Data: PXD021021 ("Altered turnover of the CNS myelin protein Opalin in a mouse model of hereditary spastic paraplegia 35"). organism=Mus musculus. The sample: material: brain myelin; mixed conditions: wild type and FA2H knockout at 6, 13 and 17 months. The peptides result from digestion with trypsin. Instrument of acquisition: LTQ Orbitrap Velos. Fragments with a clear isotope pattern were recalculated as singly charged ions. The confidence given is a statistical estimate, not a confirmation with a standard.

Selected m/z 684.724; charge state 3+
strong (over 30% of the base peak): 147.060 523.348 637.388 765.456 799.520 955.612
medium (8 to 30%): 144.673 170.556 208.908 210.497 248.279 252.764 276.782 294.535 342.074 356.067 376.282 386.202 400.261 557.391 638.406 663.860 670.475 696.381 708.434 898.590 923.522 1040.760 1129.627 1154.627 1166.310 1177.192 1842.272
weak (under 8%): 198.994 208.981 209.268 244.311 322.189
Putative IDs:
1) [TMT6plex]-LTLLEVGC[Propionamide]GTGANFK[TMT6plex] 99%
Explained intensity: 58%; Bonds covered: 11 of 14; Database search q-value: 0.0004; Measured neutral mass: 2051.150 Da
Annotation:
b5+	799.520
b7+	955.612
y5+	765.456
y3+	637.388
y2+	523.348
b6+	898.590
b4+	670.475
y1+	376.282
y4+	708.434
b3+	557.391
y7+	923.522